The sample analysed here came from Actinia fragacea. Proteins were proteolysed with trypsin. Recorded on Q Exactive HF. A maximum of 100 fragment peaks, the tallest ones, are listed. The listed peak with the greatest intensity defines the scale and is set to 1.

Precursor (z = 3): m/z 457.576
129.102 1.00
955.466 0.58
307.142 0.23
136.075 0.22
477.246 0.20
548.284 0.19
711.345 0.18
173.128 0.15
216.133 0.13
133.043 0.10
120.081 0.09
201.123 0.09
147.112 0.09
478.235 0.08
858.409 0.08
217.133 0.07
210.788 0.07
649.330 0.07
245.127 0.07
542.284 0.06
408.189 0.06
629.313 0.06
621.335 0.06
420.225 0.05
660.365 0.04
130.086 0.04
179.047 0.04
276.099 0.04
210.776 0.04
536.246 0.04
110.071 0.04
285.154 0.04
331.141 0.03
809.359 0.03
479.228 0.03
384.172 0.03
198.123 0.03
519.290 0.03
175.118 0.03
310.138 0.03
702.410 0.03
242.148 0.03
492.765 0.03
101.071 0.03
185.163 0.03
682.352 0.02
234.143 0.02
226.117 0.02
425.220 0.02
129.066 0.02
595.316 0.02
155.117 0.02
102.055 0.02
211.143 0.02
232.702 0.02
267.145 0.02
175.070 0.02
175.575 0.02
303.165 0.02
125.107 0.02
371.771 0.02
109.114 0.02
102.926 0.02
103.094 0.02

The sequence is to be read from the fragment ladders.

The neutral mass is 1369.706 Da for the 3+ precursor at m/z 457.576.

The y ions, taken from the C-terminus, build up from water plus a proton (19.018):
y1 147.112: +128.094 = K
y2 307.142: +160.030 = C(+57.02)
y3 420.225: +113.083 = L/I
y4 477.246: +57.021 = G
y5 548.284: +71.038 = A
y6 711.345: +163.061 = Y
y7 858.409: +147.064 = F
y8 955.466: +97.057 = P
Beyond the last y ion, up to the whole peptide (MH+): 415.25 = a gap that this step does not resolve

Starting from a proton (1.007), the b series reads from the N-terminus:
b2 201.123: +200.116 = maybe L/I + S, or T + V; order not shown
b? 660.365: +459.242 = a gap that this step does not resolve

Joining the ladders at b 201.123 and y 955.466: 215.13 = maybe K + S; order not shown

Sequence with mass gaps: (200.116 Da)(215.13 Da)PFYAGLC[+57.0215]K. Read L as L or I.

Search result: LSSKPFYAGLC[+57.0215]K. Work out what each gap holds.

LS accounts for the 200.116 gap (calc. 200.116).
SK accounts for the 215.13 gap (calc. 215.127).
The peptide's calculated mass is 1369.706 Da.

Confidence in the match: very strong
Peak assignments:
101.071 int AG-CO
120.081 imm. F
129.066 int AG
129.102 y1-H2O+
130.086 y1-NH3+
133.043 imm. C(cam)
136.075 imm. Y
147.112 y1+
173.128 a2+
175.070 int SS
198.123 int SK-H2O
201.123 b2+
216.133 int SK
217.133 int PF-CO
242.148 int AGL
245.127 int PF
285.154 int SSK-H2O
303.165 int SSK
307.142 y2+
331.141 int GLC[+57.0215]
408.189 int PFY
420.225 y3+
477.246 y4+
478.235 y8++
479.228 int PFYA
536.246 int PFYAG
542.284 y9++
548.284 y5+
629.313 y11++
649.330 int PFYAGL
660.365 b6+
711.345 y6+
858.409 y7+
955.466 y8+